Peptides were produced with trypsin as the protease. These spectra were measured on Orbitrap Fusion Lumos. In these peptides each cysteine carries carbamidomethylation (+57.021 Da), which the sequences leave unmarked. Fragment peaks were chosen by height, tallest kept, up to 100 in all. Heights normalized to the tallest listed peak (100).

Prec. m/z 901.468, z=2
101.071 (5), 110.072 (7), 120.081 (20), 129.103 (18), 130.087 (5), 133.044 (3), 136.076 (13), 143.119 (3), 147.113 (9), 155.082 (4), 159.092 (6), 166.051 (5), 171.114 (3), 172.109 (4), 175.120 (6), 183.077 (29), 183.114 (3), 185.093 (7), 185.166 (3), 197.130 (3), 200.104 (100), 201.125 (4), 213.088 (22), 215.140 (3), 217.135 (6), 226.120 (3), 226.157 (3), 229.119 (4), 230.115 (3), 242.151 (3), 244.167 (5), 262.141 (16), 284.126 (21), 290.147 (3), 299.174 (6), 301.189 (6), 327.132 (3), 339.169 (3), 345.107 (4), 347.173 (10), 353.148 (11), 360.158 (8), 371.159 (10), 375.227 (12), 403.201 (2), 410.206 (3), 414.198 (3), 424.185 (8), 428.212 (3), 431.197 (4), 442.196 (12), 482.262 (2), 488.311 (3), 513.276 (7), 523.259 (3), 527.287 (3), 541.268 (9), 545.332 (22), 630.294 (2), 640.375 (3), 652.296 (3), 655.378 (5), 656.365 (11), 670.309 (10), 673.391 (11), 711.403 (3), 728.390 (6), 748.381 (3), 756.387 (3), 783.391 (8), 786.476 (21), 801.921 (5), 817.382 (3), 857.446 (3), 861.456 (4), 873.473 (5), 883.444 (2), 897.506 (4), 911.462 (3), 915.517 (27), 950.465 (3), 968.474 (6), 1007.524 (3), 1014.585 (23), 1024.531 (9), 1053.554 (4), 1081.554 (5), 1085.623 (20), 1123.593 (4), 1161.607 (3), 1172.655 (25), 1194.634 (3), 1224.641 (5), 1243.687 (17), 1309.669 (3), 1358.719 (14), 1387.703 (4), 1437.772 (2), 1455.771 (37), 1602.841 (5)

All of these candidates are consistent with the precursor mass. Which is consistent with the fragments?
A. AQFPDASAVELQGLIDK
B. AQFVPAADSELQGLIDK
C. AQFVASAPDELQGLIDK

Pick A, AQFPDASAVELQGLIDK. In terms of matched b and y ions, the counts are 20 for A, 14 for B and 14 for C.

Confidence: 0.99
Fragment matches: 101.07 immonium Q; 120.08 immonium F; 129.10 y1-18; 130.09 y1-17; 143.12 internal-AV-28; 147.11 y1; 171.11 internal-AV; 172.11 a2; 183.08 b2-17; 185.09 internal-PD-28; 200.10 b2; 201.13 internal-VE-28; 213.09 internal-PD; 229.12 internal-VE; 230.12 internal-ASA; 242.15 internal-LQ; 262.14 y2; 284.13 internal-PDA; 299.17 internal-LQG; 347.17 b3; 360.16 internal-FPD; 371.16 internal-PDAS; 375.23 y3; 431.20 internal-FPDA; 442.20 internal-PDASA; 488.31 y4; 545.33 y5; 630.29 b6; 655.38 y6-18; 656.37 y6-17; 673.39 y6; 728.39 y14^2; 786.48 y7; 801.92 y15^2; 857.45 y16-17^2; 897.51 y8-18; 915.52 y8; 1014.59 y9; 1085.62 y10; 1172.66 y11; 1243.69 y12; 1358.72 y13; 1437.77 y14-18; 1455.77 y14; 1602.84 y15